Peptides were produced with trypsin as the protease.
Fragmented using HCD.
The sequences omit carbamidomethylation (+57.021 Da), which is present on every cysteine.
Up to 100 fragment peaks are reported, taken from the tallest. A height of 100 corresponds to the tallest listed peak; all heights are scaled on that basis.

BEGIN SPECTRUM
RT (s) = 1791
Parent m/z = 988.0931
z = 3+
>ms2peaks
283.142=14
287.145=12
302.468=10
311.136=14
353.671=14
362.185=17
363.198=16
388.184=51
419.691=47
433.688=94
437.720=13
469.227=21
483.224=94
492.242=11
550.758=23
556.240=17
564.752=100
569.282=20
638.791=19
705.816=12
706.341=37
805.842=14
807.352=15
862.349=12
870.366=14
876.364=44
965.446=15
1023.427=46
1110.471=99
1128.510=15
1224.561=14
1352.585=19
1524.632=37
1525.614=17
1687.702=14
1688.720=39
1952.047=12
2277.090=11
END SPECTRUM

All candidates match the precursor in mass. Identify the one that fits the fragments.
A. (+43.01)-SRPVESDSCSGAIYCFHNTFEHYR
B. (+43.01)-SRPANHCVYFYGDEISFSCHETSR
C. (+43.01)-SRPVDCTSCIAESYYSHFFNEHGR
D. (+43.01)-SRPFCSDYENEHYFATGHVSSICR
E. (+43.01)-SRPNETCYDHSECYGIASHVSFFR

B, peptide (+43.01)-SRPANHCVYFYGDEISFSCHETSR. Matched b and y ions per candidate: 2 for A, 19 for B, 1 for C, 1 for D and 1 for E.

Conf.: 0.99
Peak assignments: 564.752 b9++ | 1110.471 y9 | 433.688 b7++ | 483.224 b8++ | 1023.427 y8 | 876.364 y7 | 706.341 b6 | 1524.632 y13 | 569.282 b5 | 1352.585 y11 | 556.240 b9-NH3++ | 363.198 y3 | 1128.510 b9 | 965.446 b8 | 353.671 b6++ | 1687.702 y14 | 283.142 int PAN | 805.842 b13++ | 870.366 b14++ | 287.145 b2 | 492.242 y4